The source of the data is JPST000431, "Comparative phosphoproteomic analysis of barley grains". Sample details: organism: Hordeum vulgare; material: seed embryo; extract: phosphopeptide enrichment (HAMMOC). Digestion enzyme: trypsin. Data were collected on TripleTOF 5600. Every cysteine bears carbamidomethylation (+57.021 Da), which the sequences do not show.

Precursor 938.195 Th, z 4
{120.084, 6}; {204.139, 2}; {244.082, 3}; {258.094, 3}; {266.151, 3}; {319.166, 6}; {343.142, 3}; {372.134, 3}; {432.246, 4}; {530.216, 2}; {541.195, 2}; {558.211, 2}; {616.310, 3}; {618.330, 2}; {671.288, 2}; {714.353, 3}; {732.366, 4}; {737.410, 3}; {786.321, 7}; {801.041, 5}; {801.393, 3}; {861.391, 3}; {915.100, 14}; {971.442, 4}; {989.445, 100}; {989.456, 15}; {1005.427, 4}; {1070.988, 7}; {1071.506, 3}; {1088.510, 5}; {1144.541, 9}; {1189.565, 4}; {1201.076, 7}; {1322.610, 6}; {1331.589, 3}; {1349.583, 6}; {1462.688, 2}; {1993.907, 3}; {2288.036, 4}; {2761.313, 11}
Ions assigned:
319.166: y3
432.246: y4
618.330: y5
732.366: y6
989.456: y8
1088.510: y9
1189.565: y10
1349.583: y11
1462.688: y12
1993.907: b20
1070.988: b21++
714.353: b21+++
2288.036: b22
1144.541: b22++
1201.076: b23++
2761.313: b26
971.442: y8-H2O
1071.506: y9-NH3
1331.589: y11-H2O
1322.610: b25-H2O++
372.134: PCN internal
558.211: PCNW internal
786.321: PCNWLD internal
Sequence: HTKPGILSM(+15.99)ANAGPNTN(+0.98)GSQFFICTVPCNWLDGK (55%) / HTKPGILSM(+15.99)ANAGPN(+0.98)TNGSQFFICTVPCNWLDGK (10%) / HTKPGILSM(+15.99)AN(+0.98)AGPNTNGSQFFICTVPCNWLDGK (10%) / HTKPGILSM(+15.99)ANAGPNTNGSQ(+0.98)FFICTVPCNWLDGK (5%)
Measured neutral mass: 3748.751 Da